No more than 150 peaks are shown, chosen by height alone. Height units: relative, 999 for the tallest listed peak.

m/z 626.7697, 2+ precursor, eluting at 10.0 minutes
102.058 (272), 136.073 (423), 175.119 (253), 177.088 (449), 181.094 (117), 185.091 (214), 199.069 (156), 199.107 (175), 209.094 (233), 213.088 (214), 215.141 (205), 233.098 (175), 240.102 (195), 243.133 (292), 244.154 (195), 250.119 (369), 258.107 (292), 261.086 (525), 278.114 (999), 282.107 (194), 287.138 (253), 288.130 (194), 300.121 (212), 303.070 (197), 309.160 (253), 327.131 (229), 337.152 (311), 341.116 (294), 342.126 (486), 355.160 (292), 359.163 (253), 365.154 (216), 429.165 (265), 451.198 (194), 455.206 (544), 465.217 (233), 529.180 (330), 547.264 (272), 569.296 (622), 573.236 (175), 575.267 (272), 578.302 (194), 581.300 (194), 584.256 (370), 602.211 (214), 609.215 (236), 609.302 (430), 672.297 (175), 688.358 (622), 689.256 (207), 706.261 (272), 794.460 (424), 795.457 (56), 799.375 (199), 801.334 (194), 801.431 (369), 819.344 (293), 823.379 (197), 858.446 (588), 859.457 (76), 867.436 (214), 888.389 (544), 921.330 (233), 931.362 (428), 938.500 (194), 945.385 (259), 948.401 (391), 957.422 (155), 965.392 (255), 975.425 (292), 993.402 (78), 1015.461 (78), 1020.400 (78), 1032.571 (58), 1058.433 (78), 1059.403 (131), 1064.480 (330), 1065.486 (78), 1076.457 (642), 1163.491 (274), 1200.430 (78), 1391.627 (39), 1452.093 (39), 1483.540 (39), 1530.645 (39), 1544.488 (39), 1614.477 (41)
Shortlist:
#1 NYSPDELEQSA (firm)
PTMs: none
Formula: C52H77N13O23
Calculated monoisotopic mass: 1251.5255 Da
Explained intensity: 37%
Cleavages seen: 7 of 10
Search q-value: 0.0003
Measured neutral mass: 1251.525 Da
Specificity: one end was not made by the enzyme
Peak assignments:
177.088  y2
547.264  y5
888.389  y8
975.425  y9
278.114  b2
706.261  b6
819.344  b7
948.401  b8
1076.457  b9
1163.491  b10
287.138  y3-H2O
957.422  y9-H2O
261.086  b2-NH3
801.334  b7-H2O
931.362  b8-NH3
1058.433  b9-H2O
250.119  a2
337.152  a3
282.107  int(SPD-H2O)
300.121  int(SPD)
429.165  int(SPDE)
584.256  int(PDELE)
136.073  immonium Y

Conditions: Protease for the digest: trypsin. MS used: TripleTOF 5600.